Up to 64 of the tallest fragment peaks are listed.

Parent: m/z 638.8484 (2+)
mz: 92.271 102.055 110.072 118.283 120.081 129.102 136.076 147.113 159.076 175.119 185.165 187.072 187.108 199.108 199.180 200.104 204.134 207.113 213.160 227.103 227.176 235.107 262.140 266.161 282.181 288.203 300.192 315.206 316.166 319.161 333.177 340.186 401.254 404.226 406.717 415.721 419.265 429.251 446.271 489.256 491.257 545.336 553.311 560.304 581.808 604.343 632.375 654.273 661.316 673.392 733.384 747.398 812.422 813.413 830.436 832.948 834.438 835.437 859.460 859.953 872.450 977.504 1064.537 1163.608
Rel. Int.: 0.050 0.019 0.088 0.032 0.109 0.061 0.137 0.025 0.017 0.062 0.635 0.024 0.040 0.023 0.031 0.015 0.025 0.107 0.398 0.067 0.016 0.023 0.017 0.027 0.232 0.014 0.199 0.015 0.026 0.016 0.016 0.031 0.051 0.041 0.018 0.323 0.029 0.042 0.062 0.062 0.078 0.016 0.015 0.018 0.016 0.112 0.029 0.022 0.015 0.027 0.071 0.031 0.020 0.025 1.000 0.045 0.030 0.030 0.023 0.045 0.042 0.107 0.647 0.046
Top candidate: IVSFPELSGTAR, high
Modified residues: none
Elemental formula: C57H93N15O18
Theoretical neutral mass: 1275.6823 Da
Mass error: -0.0 ppm
Explained intensity: 79%
Bonds covered: 9 of 11
From protein: 3-methylmercaptopropionyl-CoA dehydrogenase (Pden_0434, A1AZ54)
Protein's organism: Paracoccus denitrificans
Observed mass: 1275.682 Da
Residues the ladder does not order: G9-A11
Ions assigned: 175.12 = y1; 404.23 = y4; 491.26 = y5; 604.34 = y6; 733.38 = y7; 830.44 = y8; 415.72 = y8^2; 977.50 = y9; 489.26 = y9^2; 1064.54 = y10; 1163.61 = y11; 213.16 = b2; 300.19 = b3; 812.42 = y8-H2O; 813.41 = y8-NH3; 406.72 = y8-H2O^2; 282.18 = b3-H2O; 429.25 = b4-H2O; 185.17 = a2; 159.08 = internal-GT; 187.11 = internal-VS; 199.11 = internal-PE-CO; 207.11 = internal-SF-CO; 227.10 = internal-PE; 235.11 = internal-SF; 340.19 = internal-PEL; 102.06 = Imm-E; 120.08 = Imm-F

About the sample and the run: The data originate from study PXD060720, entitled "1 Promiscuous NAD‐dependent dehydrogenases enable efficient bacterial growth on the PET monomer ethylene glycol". Sampled organism(s): Paracoccus denitrificans SD1. Sample details: material: cells. Enzyme used for proteolysis: trypsin. MS2 spectra: HCD, acquired on Orbitrap Exploris 480.